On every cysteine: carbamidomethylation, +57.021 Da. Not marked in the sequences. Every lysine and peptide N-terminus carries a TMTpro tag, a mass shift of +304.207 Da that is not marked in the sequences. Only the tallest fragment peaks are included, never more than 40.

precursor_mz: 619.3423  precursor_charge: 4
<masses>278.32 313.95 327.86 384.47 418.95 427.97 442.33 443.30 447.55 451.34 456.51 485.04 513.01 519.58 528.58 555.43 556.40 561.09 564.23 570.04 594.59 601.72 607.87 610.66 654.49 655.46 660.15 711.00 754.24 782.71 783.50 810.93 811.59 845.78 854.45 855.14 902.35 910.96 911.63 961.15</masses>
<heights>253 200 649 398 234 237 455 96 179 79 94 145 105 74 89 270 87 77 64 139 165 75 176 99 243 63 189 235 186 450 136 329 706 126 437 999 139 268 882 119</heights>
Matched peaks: 513.01 (y9++) | 594.59 (y10++ +Y) | 660.15 (y11++ +M) | 754.24 (y13++ +ST) | 782.71 (y14++ +G) | 810.93 (y15++ +G) | 854.45 (y16++ +S) | 910.96 (y17++ +L) | 607.87 (y17+++) | 442.33 (b1 +H) | 555.43 (b2 +I) | 278.32 (b2++) | 654.49 (b3 +V) | 327.86 (b3++) | 384.47 (b4++ +L) | 427.97 (b5++ +S) | 911.63 (b6 +G) | 456.51 (b6++) | 485.04 (b7++ +G) | 528.58 (b8++ +S) | 570.04 (y16+++ or b9-H2O++) | 443.30 (b1 iso1) | 655.46 (b3 iso1)
Potential peptides:
  HIVLSGGSTMYPGLPSRLER (confident)
Modifications: only the fixed ones
Chemical formula: C103[13C]7H181N29[15N]2O31S
Monoisotopic mass: 2473.3436 Da
Intensity explained: 64%
Backbone bonds with an ion: 11 of 19
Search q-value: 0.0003
Source protein: Actin-related protein 2 (ACTR2, P61160)
Position in protein: 300-319
Precursor neutral mass: 2473.340 Da
Order not shown by the fragments: P12-R20

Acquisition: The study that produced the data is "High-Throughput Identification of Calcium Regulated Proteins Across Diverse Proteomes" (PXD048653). The sample analysed here came from Homo sapiens. HEK293T lysate mixed with EGTA, CaCl2, MgCl2 or both, heated 42-62 °C, soluble fraction collected; reduced, alkylated, SP3 cleanup, LysC/trypsin digestion, TMTpro labelling, fractionation; Orbitrap Eclipse LC-MS/MS. The sample: strain: HEK293T; material: cell lysate, soluble fraction after heating; treatment: thermal gradient 42-62 °C (PISA); fraction: 2. The peptides result from digestion with trypsin. Instrument: Orbitrap Eclipse (fragmentation by CID). Fragment masses are of low resolution, good to about 0.5 m/z.